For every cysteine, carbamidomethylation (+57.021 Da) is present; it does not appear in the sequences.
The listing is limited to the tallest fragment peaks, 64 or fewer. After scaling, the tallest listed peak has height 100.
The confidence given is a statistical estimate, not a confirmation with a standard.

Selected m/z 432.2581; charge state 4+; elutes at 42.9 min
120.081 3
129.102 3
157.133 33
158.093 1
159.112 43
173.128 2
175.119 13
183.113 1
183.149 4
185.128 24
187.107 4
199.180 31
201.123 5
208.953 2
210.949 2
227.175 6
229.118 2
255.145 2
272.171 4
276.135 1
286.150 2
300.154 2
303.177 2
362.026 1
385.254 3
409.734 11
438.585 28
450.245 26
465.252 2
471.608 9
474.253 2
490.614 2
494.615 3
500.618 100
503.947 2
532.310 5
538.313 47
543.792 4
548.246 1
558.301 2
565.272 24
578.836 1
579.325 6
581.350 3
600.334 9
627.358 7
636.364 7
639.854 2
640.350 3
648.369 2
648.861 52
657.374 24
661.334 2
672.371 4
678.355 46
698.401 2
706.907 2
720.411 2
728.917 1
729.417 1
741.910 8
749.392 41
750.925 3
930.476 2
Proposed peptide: LLSVPLREGYGRIPR (99%)
Modifications: none
Formula: C78H132N24O20
Calculated mass: 1725.0050 Da
Error: -1.0 ppm
Explained intensity: 61%
Neutral mass: 1725.003 Da
Order not fixed by the main ion series: P5-R7, G9-R12
Annotation:
y(1) 175.119
y(2) 272.171
y(3) 385.254
y(7)^2+ 409.734
y(8)^2+ 474.253
y(11)^2+ 657.374
y(11)^3+ 438.585
y(12)^2+ 706.907
y(12)^3+ 471.608
y(13)^3+ 500.618
y(14)^3+ 538.313
b(2) 227.175
y(1)-NH3 158.093
y(2)-NH3 255.145
y(5)-NH3 581.350
y(8)-NH3 930.476
y(8)-H2O^2+ 465.252
y(9)-NH3^2+ 543.792
y(10)-NH3^2+ 600.334
y(11)-H2O^2+ 648.369
y(11)-NH3^2+ 648.861
y(12)-NH3^2+ 698.401
y(13)-NH3^2+ 741.910
a(2) 199.180
int(SV-CO) 159.112
int(LS-CO) 173.128
int(LS-H2O) 183.113
int(SV) 187.107
int(LS) 201.123
int(RE) 286.150

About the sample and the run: The sample originates from Homo sapiens. Experimental condition: clinical group: rheumatoid arthritis; material: CD14+ monocytes; method: LC-MS/MS Q Exactive. The proteins were cleaved with trypsin. Fragmentation: HCD.